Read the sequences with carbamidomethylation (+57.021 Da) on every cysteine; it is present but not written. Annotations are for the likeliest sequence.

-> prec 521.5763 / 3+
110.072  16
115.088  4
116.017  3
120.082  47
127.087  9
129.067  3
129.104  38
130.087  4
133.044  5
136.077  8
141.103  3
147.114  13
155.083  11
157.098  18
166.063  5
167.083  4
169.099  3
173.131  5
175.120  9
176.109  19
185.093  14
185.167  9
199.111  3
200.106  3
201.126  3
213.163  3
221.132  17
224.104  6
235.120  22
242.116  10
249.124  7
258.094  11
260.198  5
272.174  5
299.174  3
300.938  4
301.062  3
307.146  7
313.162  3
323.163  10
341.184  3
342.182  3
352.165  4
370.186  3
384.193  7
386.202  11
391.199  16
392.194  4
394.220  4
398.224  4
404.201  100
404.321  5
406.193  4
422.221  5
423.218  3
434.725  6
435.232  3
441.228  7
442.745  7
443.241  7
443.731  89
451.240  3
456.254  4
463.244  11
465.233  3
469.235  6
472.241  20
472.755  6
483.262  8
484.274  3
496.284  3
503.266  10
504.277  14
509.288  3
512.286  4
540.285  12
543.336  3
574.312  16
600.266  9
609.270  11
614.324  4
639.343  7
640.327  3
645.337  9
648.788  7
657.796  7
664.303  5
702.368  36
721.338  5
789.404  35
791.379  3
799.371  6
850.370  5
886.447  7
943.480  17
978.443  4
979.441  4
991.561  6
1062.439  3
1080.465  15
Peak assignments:
175.120 y1
391.199 y3
504.277 y4
664.303 y5
721.338 y6
850.370 y7
1080.465 y9
609.270 y10++
657.796 y11++
249.124 b2
352.165 y6-H2O++
1062.439 y9-H2O
600.266 y10-H2O++
648.788 y11-H2O++
465.233 b4-H2O
221.132 a2
110.072 Imm-H
120.082 Imm-F
133.044 Imm-C(cam)
Candidate: FTPHTEEGCLSER
Confidence in the match: fairly high
Next best: none
Mods: only the fixed ones
Formula: C65H99N19O24S
Calculated mass: 1561.6831 Da
Mass error: +15.3 ppm
Backbone bonds with an ion: 9 of 12
From protein: Fatty acid synthase (FASN, P49327)
Location: 1119-1131
Organism: Homo sapiens
Cleavage: one end was not made by the enzyme
Order not shown by the fragments: F1-T2, T5-E6, S11-E12

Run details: The specimen is from Homo sapiens. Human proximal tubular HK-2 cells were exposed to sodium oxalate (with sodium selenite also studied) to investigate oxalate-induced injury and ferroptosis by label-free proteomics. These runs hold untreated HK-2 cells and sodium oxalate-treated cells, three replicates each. Sample conditions: strain: HK-2; material: cells. The protease here was trypsin. The mass spectrometer used was Q Exactive, with HCD as the fragmentation method.